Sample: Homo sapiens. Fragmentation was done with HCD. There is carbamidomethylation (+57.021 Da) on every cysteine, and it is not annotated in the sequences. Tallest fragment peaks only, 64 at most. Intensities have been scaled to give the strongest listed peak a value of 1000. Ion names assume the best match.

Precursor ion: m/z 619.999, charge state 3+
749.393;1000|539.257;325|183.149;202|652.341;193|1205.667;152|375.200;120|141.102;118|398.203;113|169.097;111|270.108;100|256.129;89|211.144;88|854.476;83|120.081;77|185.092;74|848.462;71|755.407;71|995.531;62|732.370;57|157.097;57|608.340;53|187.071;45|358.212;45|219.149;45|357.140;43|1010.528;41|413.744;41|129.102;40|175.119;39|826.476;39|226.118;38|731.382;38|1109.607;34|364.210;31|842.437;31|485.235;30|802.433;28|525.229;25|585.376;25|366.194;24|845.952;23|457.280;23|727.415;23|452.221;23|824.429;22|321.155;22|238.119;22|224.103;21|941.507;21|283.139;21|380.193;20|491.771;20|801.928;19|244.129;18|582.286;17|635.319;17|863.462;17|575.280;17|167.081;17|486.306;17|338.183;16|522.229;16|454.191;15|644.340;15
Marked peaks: 749.393 -> y6 | 539.257 -> y4 | 183.149 -> int. PI-CO | 652.341 -> y5 | 1205.667 -> y10 | 375.200 -> y6^2+ | 141.102 -> a2 | 398.203 -> int. PGDK | 169.097 -> b2 | 270.108 -> int. PGD | 256.129 -> b3 | 211.144 -> int. PI | 120.081 -> imm. F | 185.092 -> int. PS | 848.462 -> y7 | 995.531 -> y8 | 732.370 -> b8-H2O | 157.097 -> int. PS-CO | 608.340 -> int. PGDKPI | 358.212 -> int. PIF | 357.140 -> int. SPGD | 1010.528 -> b10 | 175.119 -> y1 | 731.382 -> y6-H2O | 1109.607 -> b11 | 842.437 -> b16^2+ | 802.433 -> y14^2+ isotope | 525.229 -> b6 | 366.194 -> y6-H2O^2+ | 457.280 -> int. PIFV | 452.221 -> y3 | 321.155 -> y2-NH3 | 238.119 -> b3-H2O | 801.928 -> y14^2+ | 244.129 -> int. DK | 582.286 -> int. PSPGDK | 635.319 -> b7-H2O | 863.462 -> b9 | 575.280 -> int. PLSNY | 167.081 -> int. PS-H2O | 486.306 -> int. KPIF | 338.183 -> y2 | 522.229 -> y4-NH3 | 454.191 -> int. PSPGD
Shortlist: {"APSPGDKPIFVPLSNYR": "99%"}
Modified residues: none | Molecular formula: C86H132N22O24 | Bonds covered: 12 of 16 | Species: Homo sapiens | Stretches of unproven order: A1-P2, P4-D6, P8-I9